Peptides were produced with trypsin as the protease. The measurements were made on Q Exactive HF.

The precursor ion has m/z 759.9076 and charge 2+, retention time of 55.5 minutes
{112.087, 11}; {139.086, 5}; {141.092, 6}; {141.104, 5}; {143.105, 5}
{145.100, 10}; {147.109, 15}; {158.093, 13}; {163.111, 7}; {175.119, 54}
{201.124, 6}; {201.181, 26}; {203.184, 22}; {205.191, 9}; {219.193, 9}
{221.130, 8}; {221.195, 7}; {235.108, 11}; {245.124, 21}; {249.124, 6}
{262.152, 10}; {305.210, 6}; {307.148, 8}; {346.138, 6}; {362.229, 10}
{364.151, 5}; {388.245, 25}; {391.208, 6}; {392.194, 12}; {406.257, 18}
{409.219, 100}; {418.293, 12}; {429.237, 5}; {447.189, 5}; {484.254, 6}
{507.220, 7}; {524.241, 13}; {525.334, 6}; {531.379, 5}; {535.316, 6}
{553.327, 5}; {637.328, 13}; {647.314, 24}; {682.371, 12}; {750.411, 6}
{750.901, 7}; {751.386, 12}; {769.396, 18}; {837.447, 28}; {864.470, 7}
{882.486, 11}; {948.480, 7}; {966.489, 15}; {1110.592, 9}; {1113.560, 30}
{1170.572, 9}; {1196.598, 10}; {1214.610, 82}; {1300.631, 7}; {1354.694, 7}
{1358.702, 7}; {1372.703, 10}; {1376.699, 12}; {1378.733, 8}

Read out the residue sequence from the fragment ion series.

The precursor appears at m/z 759.9076 with charge 2+; its neutral mass is 1517.801 Da.

The y ions, taken from the C-terminus, build up from water plus a proton (19.018):
y1 175.119: +156.101 = R
y2 262.152: +87.033 = S
y3 409.219: +147.067 = F
y4 524.241: +115.022 = D
y5 637.328: +113.087 = L/I
y6 750.411: +113.083 = L/I
y7 837.447: +87.036 = S
y8 966.489: +129.042 = E
y9 1113.560: +147.071 = F
The last y ion falls 405.25 short of MH+, which corresponds to T with the terminal +304.21

Here is the b series, read from the N-terminus and starting from a proton (1.007):
b1 406.257: +405.250 = T with the terminal +304.21
b2 553.327: +147.070 = F
b3 682.371: +129.044 = E
b4 769.396: +87.025 = S
b5 882.486: +113.090 = L/I
b7 1110.592: +228.106 = a gap, perhaps D + L/I, or E + V, or M + P
The last b ion falls 390.21 short of MH+ minus water, which corresponds to a gap, not read here

It matches (+304.21)-TFESLLDFSR, which is 1517.803 Da by calculation. These steps cannot tell L from I.

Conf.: almost certain, 99%
Identified fragments: 409.22 is y3, 175.12 is y1, 1113.56 is y9, 837.45 is y7, 245.12 is y2-NH3, 406.26 is b1, 769.40 is b4, 966.49 is y8, 524.24 is y4, 637.33 is y5, 158.09 is y1-NH3, 751.39 is precursor-NH3 2+, 392.19 is y3-NH3, 682.37 is b3, 112.09 is imm(R-NH3), 882.49 is b5, 235.11 is internal FS, 262.15 is y2, 1110.59 is b7, 750.90 is precursor-H2O 2+, 948.48 is y8-H2O, 507.22 is y4-NH3, 864.47 is b5-H2O, 750.41 is y6, 391.21 is y3-H2O, 201.12 is internal SL, 525.33 is a2, 535.32 is b2-H2O, 346.14 is internal FES-H2O, 305.21 is whole tag, 429.24 is internal SLLD, 553.33 is b2, 364.15 is internal FES